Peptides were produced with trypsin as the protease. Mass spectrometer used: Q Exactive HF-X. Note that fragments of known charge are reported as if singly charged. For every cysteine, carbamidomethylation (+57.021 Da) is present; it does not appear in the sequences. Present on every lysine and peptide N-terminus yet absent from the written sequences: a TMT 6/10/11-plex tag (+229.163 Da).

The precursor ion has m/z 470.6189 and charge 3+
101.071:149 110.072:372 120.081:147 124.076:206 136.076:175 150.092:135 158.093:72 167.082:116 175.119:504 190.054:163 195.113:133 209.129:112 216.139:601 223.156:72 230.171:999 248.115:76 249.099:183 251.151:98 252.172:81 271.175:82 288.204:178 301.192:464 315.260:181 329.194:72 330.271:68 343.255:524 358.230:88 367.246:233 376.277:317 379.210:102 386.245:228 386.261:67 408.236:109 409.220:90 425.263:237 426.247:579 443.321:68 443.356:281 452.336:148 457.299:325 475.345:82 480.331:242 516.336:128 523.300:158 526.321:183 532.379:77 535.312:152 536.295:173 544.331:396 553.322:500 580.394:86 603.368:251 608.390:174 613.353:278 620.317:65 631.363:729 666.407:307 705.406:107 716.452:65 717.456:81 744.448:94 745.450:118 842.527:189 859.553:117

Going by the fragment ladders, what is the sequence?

The neutral mass calculated from the precursor m/z 470.6189 and charge 3+ is 1408.835 Da.

Reading the y ions from the C-terminus, with water plus a proton (19.018) as the start:
y1 175.119: +156.101 = R
y2 288.204: +113.085 = L/I
y3 425.263: +137.059 = H
y4 553.322: +128.059 = Q
y5 666.407: +113.085 = L/I
What is left from the last y ion to MH+: 743.44 = a gap of unknown composition

b series, read from the N-terminus, beginning at a proton (1.007):
b1 343.255: +342.248 = L/I with the terminal +229.16
b2 457.299: +114.044 = N
b3 544.331: +87.032 = S
b4 631.363: +87.032 = S
b5 744.448: +113.085 = L/I

Calculated mass 1408.835 Da; matched peptide LNSSLIQHLR. Caveat: nothing in these steps tells L from I.

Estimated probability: 0.99
Annotated peaks:
230.171  tag ion
631.363  b4
343.255  b1
175.119  y1
553.322  y4
544.331  b3
110.072  imm. H
457.299  b2
666.407  y5
613.353  b4-18
603.368  a4
425.263  y3
526.321  b3-18
315.260  a1
288.204  y2
536.295  y4-17
535.312  y4-18
101.071  imm. Q
516.336  a3
408.236  y3-17
379.210  int(IQH)
744.448  b5
271.175  y2-17
158.093  y1-17
716.452  a5